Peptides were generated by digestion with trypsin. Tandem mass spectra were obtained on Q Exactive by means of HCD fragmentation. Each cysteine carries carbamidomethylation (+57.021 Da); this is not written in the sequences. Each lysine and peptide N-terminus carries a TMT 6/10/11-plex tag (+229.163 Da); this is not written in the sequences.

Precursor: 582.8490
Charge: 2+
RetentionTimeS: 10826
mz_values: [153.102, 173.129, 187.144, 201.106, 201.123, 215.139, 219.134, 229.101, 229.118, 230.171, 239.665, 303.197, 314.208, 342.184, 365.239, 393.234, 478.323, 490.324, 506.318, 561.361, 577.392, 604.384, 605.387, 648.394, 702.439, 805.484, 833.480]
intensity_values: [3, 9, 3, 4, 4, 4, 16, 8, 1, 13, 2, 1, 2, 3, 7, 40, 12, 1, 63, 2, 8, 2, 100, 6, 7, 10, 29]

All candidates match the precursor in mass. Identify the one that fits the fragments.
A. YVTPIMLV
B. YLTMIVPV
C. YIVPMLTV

Option C.

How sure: 0.99
Fragment annotation:
187.144: int. LT-CO
201.106: int. PM-CO
201.123: y2-H2O
215.139: int. LT
219.134: y2
229.101: int. PM
230.171: tag ion
314.208: y3-H2O
342.184: int. PML
365.239: a1
393.234: b1
478.323: a2
506.318: b2
577.392: a3
605.387: b3
702.439: b4
805.484: a5
833.480: b5